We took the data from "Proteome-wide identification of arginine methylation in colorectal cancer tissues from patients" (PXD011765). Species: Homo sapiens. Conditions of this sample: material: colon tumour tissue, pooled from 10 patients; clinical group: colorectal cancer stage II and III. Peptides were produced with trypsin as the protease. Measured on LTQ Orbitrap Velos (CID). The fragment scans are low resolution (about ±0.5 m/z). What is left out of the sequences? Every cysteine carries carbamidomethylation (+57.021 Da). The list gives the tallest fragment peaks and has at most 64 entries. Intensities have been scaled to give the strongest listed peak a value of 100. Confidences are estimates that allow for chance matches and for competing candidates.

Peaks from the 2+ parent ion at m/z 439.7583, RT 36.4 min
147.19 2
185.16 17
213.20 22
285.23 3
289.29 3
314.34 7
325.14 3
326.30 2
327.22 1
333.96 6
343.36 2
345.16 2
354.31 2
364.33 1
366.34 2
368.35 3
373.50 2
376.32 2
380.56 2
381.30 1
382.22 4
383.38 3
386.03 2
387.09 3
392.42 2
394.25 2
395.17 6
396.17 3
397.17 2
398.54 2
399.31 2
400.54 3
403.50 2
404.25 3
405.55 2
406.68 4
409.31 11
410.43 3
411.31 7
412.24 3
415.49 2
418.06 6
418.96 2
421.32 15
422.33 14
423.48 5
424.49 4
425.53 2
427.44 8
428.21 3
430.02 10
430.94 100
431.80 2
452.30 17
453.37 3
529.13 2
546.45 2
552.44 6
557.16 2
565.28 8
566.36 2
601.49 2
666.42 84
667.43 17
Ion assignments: 289.29 (y2), 452.30 (y3), 565.28 (y4), 666.42 (y5), 213.20 (b2), 314.34 (b3), 427.44 (b4), 409.31 (b4-H2O), 185.16 (a2), 430.94 (precursor-H2O++), 410.43 (b4-H2O isotope), 453.37 (y3 isotope), 566.36 (y4 isotope), 667.43 (y5 isotope)
Suggested sequence: VITLYNR
Match confidence: 0.85
Other candidates: other (0.15)
Mods: none
Intensity explained: 64%
Cleavages seen: 4 of 6
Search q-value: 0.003
Cleavage: one end was not made by the enzyme